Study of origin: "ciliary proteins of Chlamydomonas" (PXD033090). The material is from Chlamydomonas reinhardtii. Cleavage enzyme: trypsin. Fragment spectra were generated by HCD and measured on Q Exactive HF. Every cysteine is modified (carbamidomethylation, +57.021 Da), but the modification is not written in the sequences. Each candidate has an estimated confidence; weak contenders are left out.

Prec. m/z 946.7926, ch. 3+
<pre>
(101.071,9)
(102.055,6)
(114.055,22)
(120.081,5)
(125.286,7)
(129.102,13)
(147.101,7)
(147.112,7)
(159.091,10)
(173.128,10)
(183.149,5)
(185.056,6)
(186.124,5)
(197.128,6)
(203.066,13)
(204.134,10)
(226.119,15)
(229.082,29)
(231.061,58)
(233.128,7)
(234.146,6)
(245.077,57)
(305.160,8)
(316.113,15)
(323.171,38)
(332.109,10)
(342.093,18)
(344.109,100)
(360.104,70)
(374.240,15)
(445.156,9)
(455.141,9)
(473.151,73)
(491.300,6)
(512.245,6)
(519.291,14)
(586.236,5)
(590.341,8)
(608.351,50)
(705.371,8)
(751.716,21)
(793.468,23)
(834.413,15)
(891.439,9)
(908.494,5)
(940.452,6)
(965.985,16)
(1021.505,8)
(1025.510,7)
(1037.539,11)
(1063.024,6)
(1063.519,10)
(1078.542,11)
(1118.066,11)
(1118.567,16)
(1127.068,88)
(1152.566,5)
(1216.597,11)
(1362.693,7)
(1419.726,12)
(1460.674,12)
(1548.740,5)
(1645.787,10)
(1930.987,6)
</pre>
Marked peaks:
m/z 101.071: Imm-Q
m/z 102.055: Imm-E
m/z 114.055: b1
m/z 129.102: y1-H2O
m/z 147.112: y1
m/z 159.091: Imm-W
m/z 186.124: y2-H2O
m/z 197.128: int(PV)
m/z 203.066: int(DD-CO)
m/z 204.134: y2
m/z 226.119: int(PQ)
m/z 229.082: b2
m/z 231.061: int(DD)
m/z 245.077: int(DE)
m/z 316.113: a3
m/z 323.171: int(PPQ)
m/z 342.093: int(DDE-H2O)
m/z 344.109: b3
m/z 360.104: int(DDE)
m/z 374.240: y4
m/z 445.156: a4
m/z 455.141: b4-H2O
m/z 473.151: b4
m/z 519.291: int(PPQPV)
m/z 586.236: b5
m/z 608.351: y6
m/z 705.371: int(PPQPVW)
m/z 793.468: y8
m/z 908.494: y9
m/z 965.985: y18²⁺
m/z 1021.505: y19-NH3²⁺
m/z 1037.539: y10
m/z 1078.542: y20²⁺
m/z 1118.066: y21-H2O²⁺
m/z 1118.567: y21-H2O²⁺ isotope
m/z 1127.068: y21²⁺
m/z 1152.566: y11
m/z 1362.693: y13
m/z 1419.726: y14
Candidate peptides:
1) [+42.0106]-ADDELPPQPVWEGPLDEDGKPHGLGK: 99%
Molecular formula: C126H188N32O43 | Calculated mass: 2837.3508 Da | Explained intensity: 81% | Protein: Radial spoke protein 10 (RSP10, Q27YU4) | Location: 2-27 | Order taken from the database: P7-Q8, P9-E12, P14-L15, G19-K20, P21-H22, G23-L24